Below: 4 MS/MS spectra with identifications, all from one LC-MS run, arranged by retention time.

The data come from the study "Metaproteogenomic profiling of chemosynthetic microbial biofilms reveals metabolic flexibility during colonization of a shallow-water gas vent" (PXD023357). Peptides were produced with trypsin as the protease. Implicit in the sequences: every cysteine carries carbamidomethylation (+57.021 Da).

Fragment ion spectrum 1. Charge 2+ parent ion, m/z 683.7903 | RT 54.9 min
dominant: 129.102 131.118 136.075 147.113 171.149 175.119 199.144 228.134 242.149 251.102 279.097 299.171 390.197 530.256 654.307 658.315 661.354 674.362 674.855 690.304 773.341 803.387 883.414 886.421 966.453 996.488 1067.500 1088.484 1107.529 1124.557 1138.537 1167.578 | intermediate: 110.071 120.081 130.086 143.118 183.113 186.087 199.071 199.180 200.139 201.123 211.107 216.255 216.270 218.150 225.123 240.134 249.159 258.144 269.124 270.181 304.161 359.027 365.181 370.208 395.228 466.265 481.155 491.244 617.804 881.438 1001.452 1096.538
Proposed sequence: DYSDIDGAPEER (prob. 98%)
Precursor mass error: -1.8 ppm | Bonds covered: 8 of 11 | Stretches of unproven order: D1-Y2, G7-A8, P9-E10
Fragment assignments: 136.075 = immonium Y | 175.119 = y1+ | 251.102 = a2+ | 279.097 = b2+ | 304.161 = y2+ | 481.155 = b4+ | 530.256 = y4+ | 658.315 = y6+ | 773.341 = y7+ | 886.421 = y8+ | 1001.452 = y9+ | 1088.484 = y10+

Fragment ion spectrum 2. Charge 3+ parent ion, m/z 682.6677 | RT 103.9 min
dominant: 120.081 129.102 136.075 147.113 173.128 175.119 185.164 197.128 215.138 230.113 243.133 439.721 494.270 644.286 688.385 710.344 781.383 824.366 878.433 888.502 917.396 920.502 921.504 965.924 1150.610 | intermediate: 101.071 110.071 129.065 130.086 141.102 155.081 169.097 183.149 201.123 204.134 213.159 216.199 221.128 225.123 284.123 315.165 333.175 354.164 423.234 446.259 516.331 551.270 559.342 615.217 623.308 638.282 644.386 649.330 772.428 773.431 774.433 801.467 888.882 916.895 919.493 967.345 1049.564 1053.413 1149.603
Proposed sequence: AGDM(+15.99)SHISTGGGASLELLEGK (prob. 90%)
Precursor mass error: +3.8 ppm | Bonds covered: 10 of 20 | Stretches of unproven order: A1-G2, D3-H6, I7-A13
Fragment assignments: 101.071 = a2+ | 110.071 = immonium H | 129.065 = b2+ | 129.102 = y1-H2O+ | 130.086 = y1-NH3+ | 147.113 = y1+ | 204.134 = y2+ | 315.165 = y3-H2O+ | 333.175 = y3+ | 446.259 = y4+ | 559.342 = y5+ | 615.217 = b6+ | 688.385 = y6+ | 801.467 = y7+ | 888.502 = y8+

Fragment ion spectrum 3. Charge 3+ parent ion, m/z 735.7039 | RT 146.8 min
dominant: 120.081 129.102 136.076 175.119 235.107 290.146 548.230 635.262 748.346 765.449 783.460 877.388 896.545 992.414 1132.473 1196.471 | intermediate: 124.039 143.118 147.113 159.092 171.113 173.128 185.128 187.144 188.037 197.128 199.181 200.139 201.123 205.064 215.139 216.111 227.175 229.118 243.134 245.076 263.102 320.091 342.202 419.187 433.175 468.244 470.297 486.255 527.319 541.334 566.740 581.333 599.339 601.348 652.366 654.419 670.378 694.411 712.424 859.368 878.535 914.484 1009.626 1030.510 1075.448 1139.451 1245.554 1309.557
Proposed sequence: ELKDIIAILGM(+15.99)DELSEEDR (prob. 99%)
Precursor mass error: +0.7 ppm | Bonds covered: 16 of 18 | Stretches of unproven order: E1-L2, K3-D4
Fragment assignments: 143.118 = int. LG-CO | 171.113 = int. LG | 173.128 = int. LS-CO | 175.119 = y1+ | 185.128 = int. IA | 199.181 = int. II-CO | 201.123 = int. LS | 205.064 = int. GM(+15.99) | 215.139 = a2+ | 227.175 = int. II | 229.118 = int. DI | 243.134 = b2+ | 245.076 = int. DE | 290.146 = y2+ | 320.091 = int. GM(+15.99)D | 342.202 = int. DII | 419.187 = y3+ | 433.175 = int. LGM(+15.99)D | 468.244 = b4-H2O+ | 470.297 = int. LKDI | 486.255 = b4+ | 548.230 = y4+ | 581.333 = b5-H2O+ | 599.339 = b5+ | 635.262 = y5+ | 694.411 = b6-H2O+ | 712.424 = b6+ | 748.346 = y6+ | 765.449 = b7-H2O+ | 783.460 = b7+ | 877.388 = y7+ | 878.535 = b8-H2O+ | 896.545 = b8+ | 992.414 = y8+ | 1009.626 = b9+ | 1075.448 = y9-CH4SO+ | 1132.473 = y10-CH4SO+ | 1139.451 = y9+ | 1196.471 = y10+ | 1245.554 = y11-CH4SO+ | 1309.557 = y11+

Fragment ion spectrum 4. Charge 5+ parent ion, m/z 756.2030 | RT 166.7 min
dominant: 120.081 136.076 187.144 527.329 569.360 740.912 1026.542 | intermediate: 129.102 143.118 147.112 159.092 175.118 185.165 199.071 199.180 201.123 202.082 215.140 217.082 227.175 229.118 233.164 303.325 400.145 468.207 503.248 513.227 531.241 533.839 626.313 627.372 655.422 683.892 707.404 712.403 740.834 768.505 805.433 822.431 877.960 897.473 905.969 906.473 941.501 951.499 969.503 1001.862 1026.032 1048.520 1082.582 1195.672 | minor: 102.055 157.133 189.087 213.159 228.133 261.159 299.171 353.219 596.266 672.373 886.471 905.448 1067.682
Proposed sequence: ESSNIILFIDEIHTIIGAGGSEGGNDAANILKPALAR (prob. 90%)
Precursor mass error: +1.1 ppm | Bonds covered: 14 of 36 | Stretches of unproven order: E1-S2, S3-I5, I6-I15, I16-A18, G19-S21, N25-D26, A28-I30, P33-A36
Fragment assignments: 102.055 = a1+ | 120.081 = immonium F | 175.118 = y1+ | 187.144 = int. TI-CO | 189.087 = a2+ | 199.071 = b2-H2O+ | 199.180 = int. II-CO | 201.123 = int. ID-CO | 202.082 = int. SN | 215.140 = int. TI | 217.082 = b2+ | 227.175 = int. II | 228.133 = int. NI | 229.118 = int. ID | 233.164 = int. LF-CO | 261.159 = int. LF | 299.171 = int. ANI | 353.219 = int. PALA | 400.145 = b4-H2O+ | 503.248 = a5+ | 513.227 = b5-H2O+ | 527.329 = y5+ | 531.241 = b5+ | 533.839 = y10++ | 569.360 = y11++ | 626.313 = b6-H2O+ | 655.422 = y6+ | 683.892 = y13++ | 712.403 = y14++ | 740.912 = y15++ | 768.505 = y7+ | 805.433 = y16++ | 886.471 = b8-H2O+ | 905.969 = y19++ | 1026.542 = y22++